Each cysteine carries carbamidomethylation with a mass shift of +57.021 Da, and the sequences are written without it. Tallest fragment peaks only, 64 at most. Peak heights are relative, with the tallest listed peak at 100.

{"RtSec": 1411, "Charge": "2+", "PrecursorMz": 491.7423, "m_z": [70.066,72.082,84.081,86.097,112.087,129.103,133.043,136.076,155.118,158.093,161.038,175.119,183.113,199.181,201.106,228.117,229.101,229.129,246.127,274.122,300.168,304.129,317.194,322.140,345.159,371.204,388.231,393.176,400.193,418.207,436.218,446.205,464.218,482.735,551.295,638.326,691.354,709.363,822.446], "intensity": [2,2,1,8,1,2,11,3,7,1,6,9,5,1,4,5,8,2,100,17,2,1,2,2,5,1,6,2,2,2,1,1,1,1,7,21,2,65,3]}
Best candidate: CIASYAAAR (confident)
Calculated monoisotopic mass: 981.4702 Da
Error: -0.2 ppm
Intensity explained: 85%
Backbone bonds with an ion: 7 of 8
Protein match: Adrenodoxin reductase (FRAAL2849, Q0RLW0)
Position in protein: 117-125
Taxon: Frankia alni
Observed mass: 981.470 Da
Identified fragments: 246.127 is a2, 709.363 is y7, 638.326 is y6, 274.122 is b2, 133.043 is a1, 175.119 is y1, 86.097 is L/I immonium, 551.295 is y5, 388.231 is y4, 345.159 is b3, 136.076 is Y immonium, 822.446 is y8, 691.354 is y7-18, 317.194 is y3, 300.168 is y3-17, 322.140 is internal-ASY, 393.176 is internal-ASYA, 229.129 is y2-17, 304.129 is internal-ASY-18, 371.204 is y4-17, 158.093 is y1-17, 482.735 is prec-18^2, 112.087 is R-17 immonium

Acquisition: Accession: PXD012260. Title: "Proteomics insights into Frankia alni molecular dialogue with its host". The sample under study is from Frankia alni ACN14a. The sample: strain: ACN14a. Digested with trypsin. Instrument of acquisition: Q Exactive.